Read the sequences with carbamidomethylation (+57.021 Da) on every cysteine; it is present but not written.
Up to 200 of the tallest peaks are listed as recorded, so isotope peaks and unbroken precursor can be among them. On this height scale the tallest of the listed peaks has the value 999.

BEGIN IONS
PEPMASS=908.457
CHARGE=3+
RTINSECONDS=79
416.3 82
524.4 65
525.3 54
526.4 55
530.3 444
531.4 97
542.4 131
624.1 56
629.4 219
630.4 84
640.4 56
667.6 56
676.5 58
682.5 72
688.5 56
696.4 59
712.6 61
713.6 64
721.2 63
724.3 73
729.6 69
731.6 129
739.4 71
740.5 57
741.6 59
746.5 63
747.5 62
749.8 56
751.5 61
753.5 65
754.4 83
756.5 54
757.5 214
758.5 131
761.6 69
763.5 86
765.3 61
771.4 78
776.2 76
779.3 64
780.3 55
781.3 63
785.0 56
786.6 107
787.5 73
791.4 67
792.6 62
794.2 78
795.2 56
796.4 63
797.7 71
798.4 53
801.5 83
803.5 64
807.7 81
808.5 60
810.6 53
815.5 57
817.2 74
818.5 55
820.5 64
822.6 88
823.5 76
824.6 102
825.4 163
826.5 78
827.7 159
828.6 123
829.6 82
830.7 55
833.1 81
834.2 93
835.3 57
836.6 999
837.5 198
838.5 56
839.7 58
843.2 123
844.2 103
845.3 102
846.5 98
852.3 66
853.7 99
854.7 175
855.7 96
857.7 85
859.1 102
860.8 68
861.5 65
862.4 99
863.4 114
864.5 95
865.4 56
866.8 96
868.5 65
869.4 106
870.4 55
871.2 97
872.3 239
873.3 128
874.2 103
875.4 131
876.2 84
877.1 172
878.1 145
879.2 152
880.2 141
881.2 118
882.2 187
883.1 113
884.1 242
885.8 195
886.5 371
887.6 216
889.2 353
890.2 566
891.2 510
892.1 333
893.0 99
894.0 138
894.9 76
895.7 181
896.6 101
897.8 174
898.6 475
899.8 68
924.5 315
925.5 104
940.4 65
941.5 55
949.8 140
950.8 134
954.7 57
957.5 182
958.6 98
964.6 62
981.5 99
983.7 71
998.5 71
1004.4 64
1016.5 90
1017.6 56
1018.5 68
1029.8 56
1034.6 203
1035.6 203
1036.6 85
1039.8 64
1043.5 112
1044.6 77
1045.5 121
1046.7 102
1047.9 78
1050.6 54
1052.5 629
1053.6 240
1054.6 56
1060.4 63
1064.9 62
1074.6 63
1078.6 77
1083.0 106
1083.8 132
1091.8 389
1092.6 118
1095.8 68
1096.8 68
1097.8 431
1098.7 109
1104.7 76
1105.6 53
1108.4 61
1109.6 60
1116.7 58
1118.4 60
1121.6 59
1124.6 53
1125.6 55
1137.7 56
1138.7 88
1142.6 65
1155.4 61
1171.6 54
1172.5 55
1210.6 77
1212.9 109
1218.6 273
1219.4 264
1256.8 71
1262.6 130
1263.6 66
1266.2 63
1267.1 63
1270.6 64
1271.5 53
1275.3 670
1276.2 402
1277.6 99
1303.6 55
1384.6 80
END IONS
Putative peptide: SLVNQPDAVGAPINAGDFAEQVNQIR - 99%
Modified residues: none
Chemical formula: C117H187N35O40
Explained intensity: 33%
Backbone bonds with an ion: 17 of 25
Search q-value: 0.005
Observed mass: 2722.349 Da
Peptide ends: one end was not made by the enzyme
Stretches of unproven order: S1-V3, N4-Q5, P6-D7, P12-I13, N14-D17
Fragment annotation: y3 at 416.3, y4 at 530.3, y4 M+1 at 531.4, b5 at 542.4, y5 at 629.4, y5 M+1 at 630.4, y13++ at 731.6, b7 at 754.4, y6 at 757.5, y6 M+1 at 758.5, b8 at 825.4, b8 M+1 at 826.5, y15++ at 836.6, y16++ at 872.3, b18++ at 884.1, y7 at 886.5, y7 M+1 at 887.6, b9 at 924.5, b9 M+1 at 925.5, y8 at 957.5, y8 M+1 at 958.6, b10 at 981.5, b11-NH3 at 1035.6, b11-NH3 M+1 at 1036.6, b11 at 1052.5, b11 M+1 at 1053.6, y21++ at 1091.8, b22++ at 1097.8, y9 at 1104.7, y9 M+1 at 1105.6, y23++ at 1212.9, b24++ at 1218.6, b13 or y24++ at 1262.6, b25++ at 1275.3

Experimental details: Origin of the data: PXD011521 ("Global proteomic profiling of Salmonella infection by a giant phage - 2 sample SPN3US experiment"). Digestion: trypsin. Instrument of acquisition: LTQ Orbitrap Velos. Fragment tolerance: 0.5 m/z.